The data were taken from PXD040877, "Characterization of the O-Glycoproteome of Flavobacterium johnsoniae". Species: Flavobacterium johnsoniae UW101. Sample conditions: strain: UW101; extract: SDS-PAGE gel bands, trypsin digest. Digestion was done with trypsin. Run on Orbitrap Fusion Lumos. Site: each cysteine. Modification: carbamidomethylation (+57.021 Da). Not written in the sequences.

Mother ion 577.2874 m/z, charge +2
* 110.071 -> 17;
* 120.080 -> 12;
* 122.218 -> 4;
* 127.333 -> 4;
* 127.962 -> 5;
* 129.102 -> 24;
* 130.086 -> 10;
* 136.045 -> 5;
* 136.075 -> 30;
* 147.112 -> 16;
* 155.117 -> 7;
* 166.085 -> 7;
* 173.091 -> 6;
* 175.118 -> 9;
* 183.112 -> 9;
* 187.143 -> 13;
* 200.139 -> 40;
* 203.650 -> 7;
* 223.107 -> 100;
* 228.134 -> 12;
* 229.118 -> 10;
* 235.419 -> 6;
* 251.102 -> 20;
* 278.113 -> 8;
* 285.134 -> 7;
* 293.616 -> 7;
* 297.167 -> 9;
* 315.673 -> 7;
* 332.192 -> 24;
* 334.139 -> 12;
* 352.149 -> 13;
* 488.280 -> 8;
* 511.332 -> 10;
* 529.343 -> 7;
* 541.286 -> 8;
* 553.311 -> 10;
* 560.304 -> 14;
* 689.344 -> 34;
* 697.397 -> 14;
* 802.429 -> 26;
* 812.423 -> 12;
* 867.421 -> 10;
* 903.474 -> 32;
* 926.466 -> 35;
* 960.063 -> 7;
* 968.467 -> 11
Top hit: SYTLELDGQK
Confidence: 0.99
Modified residues: none | Theoretical neutral mass: 1152.5663 Da | Share of listed intensity explained: 52% | Backbone bonds with an ion: 6 of 9 | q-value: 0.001 | From protein: SusC-like TonB-dependent receptor (Fjoh_4671, A5FAV4) | Protein positions: 94-103 | Precursor neutral mass: 1152.560 Da
Peaks accounted for:
y_1-H2O	129.102
y_1-NH3	130.086
Y immonium	136.075
y_1	147.112
a_2	223.107
internal LD	229.118
b_2	251.102
y_3	332.192
b_3-H2O	334.139
b_3	352.149
y_5	560.304
y_6	689.344
y_7	802.429
y_8	903.474